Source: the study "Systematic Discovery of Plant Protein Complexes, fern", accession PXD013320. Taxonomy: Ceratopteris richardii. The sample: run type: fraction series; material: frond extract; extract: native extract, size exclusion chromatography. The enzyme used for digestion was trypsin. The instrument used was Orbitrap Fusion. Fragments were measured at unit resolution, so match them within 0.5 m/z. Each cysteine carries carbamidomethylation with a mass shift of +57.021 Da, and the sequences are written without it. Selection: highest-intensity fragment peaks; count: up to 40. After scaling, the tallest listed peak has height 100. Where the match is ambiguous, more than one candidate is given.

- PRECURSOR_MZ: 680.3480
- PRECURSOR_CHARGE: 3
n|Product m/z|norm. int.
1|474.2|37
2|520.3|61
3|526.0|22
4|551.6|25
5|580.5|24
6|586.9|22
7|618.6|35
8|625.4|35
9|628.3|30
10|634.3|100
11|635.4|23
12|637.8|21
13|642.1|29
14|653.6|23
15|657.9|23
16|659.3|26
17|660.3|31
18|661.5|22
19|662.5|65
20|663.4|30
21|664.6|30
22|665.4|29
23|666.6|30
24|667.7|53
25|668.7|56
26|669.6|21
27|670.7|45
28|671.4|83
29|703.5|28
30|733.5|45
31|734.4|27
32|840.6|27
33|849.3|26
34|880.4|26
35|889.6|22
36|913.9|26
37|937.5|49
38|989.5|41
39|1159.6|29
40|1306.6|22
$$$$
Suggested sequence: SALAMSELGEIGFVNPTFR (99%)
Precursor error: +1.4 ppm
Intensity explained: 45%
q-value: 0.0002
Order not shown by the fragments: S1-A4, S6-L8, G9-E10, P16-R19
Assigned peaks: 520.3 [y4] | 634.3 [y5] | 733.5 [y6] | 880.4 [y7] | 937.5 [y8] | 526.0 [y9++] | 618.6 [y11++] | 849.3 [y15++] | 474.2 [b5] | 989.5 [b10] | 1159.6 [b12] | 580.5 [b12++] | 1306.6 [b13] | 703.5 [b14++] | 666.6 [y12-H2O++] | 635.4 [y5 M+1] | 734.4 [y6 M+1]